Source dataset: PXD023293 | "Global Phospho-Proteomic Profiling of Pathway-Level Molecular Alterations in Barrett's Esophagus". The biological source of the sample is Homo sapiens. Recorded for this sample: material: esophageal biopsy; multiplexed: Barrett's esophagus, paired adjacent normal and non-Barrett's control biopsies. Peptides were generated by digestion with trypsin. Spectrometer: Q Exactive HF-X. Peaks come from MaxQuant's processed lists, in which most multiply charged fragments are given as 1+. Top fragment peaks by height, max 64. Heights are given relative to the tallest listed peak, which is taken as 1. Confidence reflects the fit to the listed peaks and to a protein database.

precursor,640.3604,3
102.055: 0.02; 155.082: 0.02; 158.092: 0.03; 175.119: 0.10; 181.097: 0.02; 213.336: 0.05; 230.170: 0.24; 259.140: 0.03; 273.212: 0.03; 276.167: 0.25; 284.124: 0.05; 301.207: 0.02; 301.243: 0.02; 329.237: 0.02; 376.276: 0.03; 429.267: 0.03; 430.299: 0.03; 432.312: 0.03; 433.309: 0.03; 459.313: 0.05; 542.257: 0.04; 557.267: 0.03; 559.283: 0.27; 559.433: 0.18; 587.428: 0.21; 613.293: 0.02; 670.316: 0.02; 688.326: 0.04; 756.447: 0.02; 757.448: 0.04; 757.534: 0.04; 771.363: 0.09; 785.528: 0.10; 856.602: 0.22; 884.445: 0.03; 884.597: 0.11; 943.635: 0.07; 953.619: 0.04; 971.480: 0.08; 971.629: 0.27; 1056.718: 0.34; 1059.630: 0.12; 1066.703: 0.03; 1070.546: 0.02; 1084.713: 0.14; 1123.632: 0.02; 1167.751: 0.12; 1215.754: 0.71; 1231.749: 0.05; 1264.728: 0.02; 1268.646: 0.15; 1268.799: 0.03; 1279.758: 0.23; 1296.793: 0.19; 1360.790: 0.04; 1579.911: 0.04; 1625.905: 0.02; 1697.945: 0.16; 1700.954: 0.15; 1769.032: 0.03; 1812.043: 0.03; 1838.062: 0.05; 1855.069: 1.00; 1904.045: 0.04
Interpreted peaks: y1 (175.12); y2 (276.17); y5 (559.28); y6 (688.33); b1 (587.43); b3 (785.53); b4 (884.60); b5 (971.63); b6 (1084.71); b7 (1231.75); b8 (1360.79); y1-NH3 (158.09); y2-NH3 (259.14); y5-NH3 (542.26); y6-H2O (670.32); y7-CH4SO (771.36); y8-CH4SO (884.45); y9-CH4SO (971.48); y10-CH4SO (1070.55); y12-CH4SO (1268.65); b5-H2O (953.62); b6-H2O (1066.70); b7-CH4SO (1167.75); b8-CH4SO (1296.79); b11-CH4SO (1579.91); b11-H2O (1625.91); a1 (559.43); a3 (757.53); a4 (856.60); a5 (943.64); a6 (1056.72); internal EPG (284.12); immonium E (102.06); cleaved tag (230.17)
Candidate: (+229.16)-K(+229.16)PTVSIM(+15.99)EPGETR, 99%
PTMs: a TMT 6/10/11-plex tag on the N-terminus, a TMT 6/10/11-plex tag on K1 and oxidation on M7 | Chemical formula: C77[13C]8H145N19[15N]2O26S | Precursor error: -0.3 ppm | Intensity explained: 54% | Source protein: Tripartite motif-containing protein 29 (TRIM29, Q14134) | Location: 137-149 | Observed mass: 1918.059 Da | Order not shown by the fragments: P2-T3, P9-E11